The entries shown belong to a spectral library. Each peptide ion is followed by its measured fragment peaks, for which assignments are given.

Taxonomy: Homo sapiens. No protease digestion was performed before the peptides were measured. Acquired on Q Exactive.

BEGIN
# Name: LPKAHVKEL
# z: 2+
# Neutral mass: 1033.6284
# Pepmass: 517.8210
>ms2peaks
129.102 : 7%
132.102 : 2% "y1"
141.102 : 1%
169.097 : 1%
183.149 : 5% "a2"
197.129 : 1% "b4-NH3^2"
211.144 : 4% "b2"
226.155 : 5% "internal-PK"
237.135 : 2% "internal-HV"
243.134 : 12% "y2-H2O"
261.145 : 2% "y2"
283.141 : 1%
308.171 : 2% "internal-AHV"
339.238 : 2% "b3"
347.206 : 1%
389.239 : 6% "y3"
410.278 : 2% "b4"
436.266 : 3% "internal-KAHV"
454.276 : 3%
482.240 : 2%
485.275 : 1%
488.304 : 2% "y4"
533.318 : 5% "internal-PKAHV"
547.342 : 3%
564.364 : 2%
565.304 : 3%
616.344 : 2%
618.411 : 2% "a6"
625.367 : 6% "y5"
646.402 : 9% "b6"
661.415 : 10% "internal-PKAHVK"
675.394 : 3%
678.398 : 1% "y6-H2O"
680.337 : 4%
687.380 : 1%
693.408 : 2%
696.404 : 10% "y6"
751.377 : 3%
772.442 : 7%
774.501 : 10% "b7"
790.449 : 18%
801.417 : 3%
802.430 : 1%
808.473 : 6%
824.498 : 26% "y7"
865.419 : 6%
875.547 : 2% "a8"
885.536 : 8% "b8-H2O"
898.473 : 3%
903.542 : 25% "b8"
921.549 : 100% "y8"
962.466 : 8%
1016.630 : 6%
1034.636 : 58% "prec"
END
Conf.: 99%

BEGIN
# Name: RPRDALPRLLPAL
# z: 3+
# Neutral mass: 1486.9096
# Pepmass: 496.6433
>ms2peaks
120.080 : 1%
132.102 : 5% "y1"
242.150 : 1%
243.132 : 1%
245.186 : 2%
300.191 : 1% "y3"
425.276 : 1%
525.288 : 4% "b4"
567.288 : 9%
630.364 : 1%
631.365 : 5%
649.313 : 3%
664.338 : 4%
720.397 : 3%
730.431 : 2%
731.435 : 4%
748.390 : 15%
779.517 : 1% "y7"
833.479 : 2%
859.492 : 1%
860.470 : 3%
861.473 : 7%
877.479 : 2%
948.523 : 1%
963.635 : 3% "y9"
991.567 : 12%
1058.620 : 3% "b9-NH3"
1129.684 : 2%
1143.709 : 1%
1160.740 : 2% "a10"
1171.704 : 8% "b10-NH3"
1188.729 : 3% "b10"
1285.783 : 5% "b11"
1311.804 : 2%
1328.826 : 5% "a12"
1331.825 : 1% "y12"
1339.796 : 5% "b12-NH3"
1356.819 : 10% "b12"
1374.832 : 10%
1428.865 : 9%
1469.889 : 2%
1487.916 : 100% "prec"
END
Conf.: 99%

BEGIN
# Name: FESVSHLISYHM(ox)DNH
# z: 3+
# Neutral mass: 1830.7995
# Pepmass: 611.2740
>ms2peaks
120.077 : 12%
156.077 : 3% "y1"
225.098 : 2%
249.123 : 10% "a2"
261.160 : 1%
270.119 : 1% "y2"
277.118 : 4% "b2"
338.181 : 2% "internal-SHL"
346.138 : 1% "b3-H2O"
355.069 : 3%
364.150 : 1% "b3"
411.199 : 1% "internal-SVSH"
468.184 : 1% "y4-CH4SO"
524.281 : 3%
532.183 : 1% "y4"
554.316 : 1%
602.867 : 2%
603.324 : 2%
637.366 : 1%
669.230 : 2% "y5"
833.867 : 1% "y14-H2O^2"
855.334 : 3% "y7-CH4SO"
919.332 : 5% "y7"
968.423 : 2% "y8-CH4SO"
1032.414 : 4% "y8"
1043.598 : 4%
1081.502 : 1% "y9-CH4SO"
1091.635 : 2%
1109.651 : 2%
1145.498 : 2% "y9"
1146.516 : 1%
1160.760 : 33%
1218.564 : 2% "y10-CH4SO"
1222.728 : 100%
1282.560 : 3% "y10"
1305.604 : 3%
1369.594 : 5% "y11"
1491.697 : 6% "y13-CH4SO"
1538.676 : 2% "y13-NH3"
1555.692 : 10% "y13"
1602.725 : 2%
1620.743 : 3% "y14-CH4SO"
1684.731 : 2% "y14"
END
Conf.: 99%

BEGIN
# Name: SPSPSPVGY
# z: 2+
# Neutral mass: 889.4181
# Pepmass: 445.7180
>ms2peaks
123.117 : 2%
136.075 : 21% "imm Y"
149.045 : 4%
157.097 : 3% "a2"
165.054 : 12%
167.055 : 9%
167.080 : 2% "b2-H2O"
169.133 : 5%
182.081 : 34% "y1"
185.092 : 7% "b2"
193.097 : 20%
197.128 : 3%
202.107 : 3%
212.176 : 2%
225.043 : 4%
239.103 : 26% "y2"
254.113 : 3% "b3-H2O"
254.150 : 1% "internal-PVG"
263.137 : 2%
266.150 : 2% "internal-SPV-H2O"
269.186 : 3%
272.124 : 4% "b3"
282.144 : 2% "internal-PSP"
284.159 : 2% "internal-SPV"
284.186 : 2%
284.682 : 2%
299.171 : 2%
341.016 : 7%
341.181 : 2% "a4"
342.997 : 4%
351.166 : 3% "b4-H2O"
353.218 : 3%
359.028 : 65%
367.270 : 18%
369.177 : 7% "b4"
381.213 : 6% "internal-PSPV"
385.269 : 1%
409.292 : 54%
427.303 : 100%
429.087 : 2%
438.194 : 7% "b5-H2O"
440.250 : 1%
450.237 : 2%
456.208 : 12% "b5"
467.346 : 3%
468.244 : 3%
485.287 : 3%
507.252 : 2%
510.254 : 3%
525.266 : 2% "a6"
527.261 : 2%
535.249 : 4% "b6-H2O"
553.261 : 5% "b6"
585.375 : 11%
624.335 : 5% "a7"
628.418 : 2%
634.321 : 4% "b7-H2O"
652.331 : 7% "b7"
668.448 : 12%
691.345 : 4% "b8-H2O"
709.349 : 3% "b8"
792.404 : 1%
868.556 : 2%
1151.728 : 6%
END
Conf.: 98%